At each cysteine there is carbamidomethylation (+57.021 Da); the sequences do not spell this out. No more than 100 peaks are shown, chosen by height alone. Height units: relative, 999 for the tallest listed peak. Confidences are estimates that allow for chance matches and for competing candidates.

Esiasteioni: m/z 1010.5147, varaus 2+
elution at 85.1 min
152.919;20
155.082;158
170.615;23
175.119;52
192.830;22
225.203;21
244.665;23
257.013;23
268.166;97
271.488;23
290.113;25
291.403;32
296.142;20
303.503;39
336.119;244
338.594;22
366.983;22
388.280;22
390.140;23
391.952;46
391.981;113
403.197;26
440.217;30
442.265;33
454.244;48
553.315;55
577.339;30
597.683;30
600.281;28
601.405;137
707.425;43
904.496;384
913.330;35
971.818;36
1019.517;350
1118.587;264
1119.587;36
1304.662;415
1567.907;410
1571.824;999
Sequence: GDYIPGLWVDGMDILTVR (90%)
Modified residues: none; Elemental formula: C92H142N22O27S; Theoretical neutral mass: 2019.0135 Da; Bonds covered: 8 of 17; Observed mass: 2019.015 Da
Peak labels: 155.082 is internal PG, 175.119 is y1, 268.166 is internal IPG, 336.119 is b3, 454.244 is internal PGLW, 553.315 is internal PGLWV, 601.405 is y5, 904.496 is y8, 1019.517 is y9, 1118.587 is y10, 1119.587 is y10 13C, 1304.662 is y11, 1571.824 is y14

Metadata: Sample: Schistosoma mansoni. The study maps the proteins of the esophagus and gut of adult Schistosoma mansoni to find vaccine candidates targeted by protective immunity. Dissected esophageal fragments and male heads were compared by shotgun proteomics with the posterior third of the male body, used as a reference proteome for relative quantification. The sample: material: esophageal fragment; time: adult, 45 days after mouse infection. Protease for the digest: trypsin.